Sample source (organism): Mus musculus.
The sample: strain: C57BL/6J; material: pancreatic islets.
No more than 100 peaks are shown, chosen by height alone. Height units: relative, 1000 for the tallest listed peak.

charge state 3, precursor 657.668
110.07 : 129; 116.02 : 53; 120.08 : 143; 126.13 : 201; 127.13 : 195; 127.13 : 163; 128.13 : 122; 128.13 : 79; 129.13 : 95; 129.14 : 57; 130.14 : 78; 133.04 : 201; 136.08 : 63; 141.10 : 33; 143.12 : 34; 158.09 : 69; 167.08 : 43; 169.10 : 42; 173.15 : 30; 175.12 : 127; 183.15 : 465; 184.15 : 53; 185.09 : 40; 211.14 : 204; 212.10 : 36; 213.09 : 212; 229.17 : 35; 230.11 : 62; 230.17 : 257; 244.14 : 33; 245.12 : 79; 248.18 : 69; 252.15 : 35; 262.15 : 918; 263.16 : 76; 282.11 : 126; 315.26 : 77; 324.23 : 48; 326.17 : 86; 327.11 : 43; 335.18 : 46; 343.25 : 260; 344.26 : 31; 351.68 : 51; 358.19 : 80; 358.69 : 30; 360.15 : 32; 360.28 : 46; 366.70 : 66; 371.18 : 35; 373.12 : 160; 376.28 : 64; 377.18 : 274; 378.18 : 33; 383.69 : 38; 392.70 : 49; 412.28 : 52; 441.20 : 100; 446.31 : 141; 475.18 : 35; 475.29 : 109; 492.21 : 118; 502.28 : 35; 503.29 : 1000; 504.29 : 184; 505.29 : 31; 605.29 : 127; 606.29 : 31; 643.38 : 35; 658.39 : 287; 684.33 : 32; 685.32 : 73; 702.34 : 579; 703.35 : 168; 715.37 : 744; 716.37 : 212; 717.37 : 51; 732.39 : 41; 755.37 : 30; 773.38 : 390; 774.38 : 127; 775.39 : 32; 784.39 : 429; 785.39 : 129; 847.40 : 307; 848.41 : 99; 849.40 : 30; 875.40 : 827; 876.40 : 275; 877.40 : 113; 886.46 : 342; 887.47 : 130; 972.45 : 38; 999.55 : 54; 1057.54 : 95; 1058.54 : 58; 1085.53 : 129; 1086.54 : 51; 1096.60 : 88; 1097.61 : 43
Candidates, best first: not identified
Measured neutral mass: 1969.982 Da